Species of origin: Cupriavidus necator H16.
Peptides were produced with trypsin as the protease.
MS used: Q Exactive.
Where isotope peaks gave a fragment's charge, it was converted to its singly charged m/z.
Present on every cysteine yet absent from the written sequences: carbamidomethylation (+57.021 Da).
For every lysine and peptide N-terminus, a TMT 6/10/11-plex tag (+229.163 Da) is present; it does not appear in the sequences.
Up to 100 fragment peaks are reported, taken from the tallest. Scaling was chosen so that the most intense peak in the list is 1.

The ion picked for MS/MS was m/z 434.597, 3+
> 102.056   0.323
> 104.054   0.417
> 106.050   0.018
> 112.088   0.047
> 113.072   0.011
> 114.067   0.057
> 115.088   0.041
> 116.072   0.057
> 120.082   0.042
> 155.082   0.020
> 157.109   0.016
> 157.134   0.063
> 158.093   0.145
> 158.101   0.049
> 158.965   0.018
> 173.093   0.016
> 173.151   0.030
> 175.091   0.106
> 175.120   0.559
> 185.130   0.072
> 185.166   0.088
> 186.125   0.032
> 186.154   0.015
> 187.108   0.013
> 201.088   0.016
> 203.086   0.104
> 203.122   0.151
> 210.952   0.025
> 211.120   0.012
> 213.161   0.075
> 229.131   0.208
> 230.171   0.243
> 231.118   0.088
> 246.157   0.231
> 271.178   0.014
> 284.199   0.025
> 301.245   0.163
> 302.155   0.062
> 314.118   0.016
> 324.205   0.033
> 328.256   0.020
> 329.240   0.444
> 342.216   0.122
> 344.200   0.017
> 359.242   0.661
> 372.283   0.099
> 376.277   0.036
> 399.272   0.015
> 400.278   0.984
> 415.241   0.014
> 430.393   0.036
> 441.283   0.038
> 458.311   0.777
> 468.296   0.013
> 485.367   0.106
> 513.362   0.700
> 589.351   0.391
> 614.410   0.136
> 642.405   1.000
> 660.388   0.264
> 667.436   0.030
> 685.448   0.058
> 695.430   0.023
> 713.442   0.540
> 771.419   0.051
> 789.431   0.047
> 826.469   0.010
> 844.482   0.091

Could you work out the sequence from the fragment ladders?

For the precursor at m/z 434.597 in charge state 3+, the neutral mass is 1300.769 Da.

Here is the y series, read from the C-terminus and starting from water plus a proton (19.018):
y1 175.120: +156.102 = R
y2 246.157: +71.037 = A
y3 359.242: +113.085 = L/I
y4 458.311: +99.069 = V
y5 589.351: +131.040 = M
y6 660.388: +71.037 = A
y7 789.431: +129.043 = E
Step from the final y ion to the whole peptide (MH+): 512.35 = unidentified residues

b ladder from the N-terminus, baseline proton = 1.007:
b1 329.240: +328.233 = V with the terminal +229.16
b2 400.278: +71.038 = A
b3 513.362: +113.084 = L/I
b4 642.405: +129.043 = E
b5 713.442: +71.037 = A
b6 844.482: +131.040 = M

The peptide assignment is VALEAMVLAR, for which the calculated mass is 1300.774 Da. Caveat: nothing in these steps tells L from I.

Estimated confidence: near certain, 99%
Matched peaks: {"102.06": "Imm-E", "104.05": "Imm-M", "112.09": "Imm-R-NH3", "157.11": "y1-H2O", "157.13": "internal AL-CO", "158.09": "y1-NH3", "173.09": "internal EA-CO", "175.09": "internal AM-CO", "175.12": "y1", "185.13": "internal AL", "185.17": "internal VL-CO", "201.09": "internal EA", "203.09": "internal AM", "203.12": "internal MV-CO", "213.16": "internal VL", "229.13": "y2-NH3", "230.17": "tag ion", "231.12": "internal MV", "246.16": "y2", "284.20": "internal VLA", "301.25": "a1", "302.16": "internal AMV", "329.24": "b1", "342.22": "y3-NH3", "344.20": "internal MVL", "359.24": "y3", "372.28": "a2", "400.28": "b2", "415.24": "internal AMVL", "441.28": "y4-NH3", "458.31": "y4", "485.37": "a3", "513.36": "b3", "589.35": "y5", "614.41": "a4", "642.41": "b4", "660.39": "y6", "685.45": "a5", "695.43": "b5-H2O", "713.44": "b5", "771.42": "y7-H2O", "789.43": "y7", "826.47": "b6-H2O", "844.48": "b6"}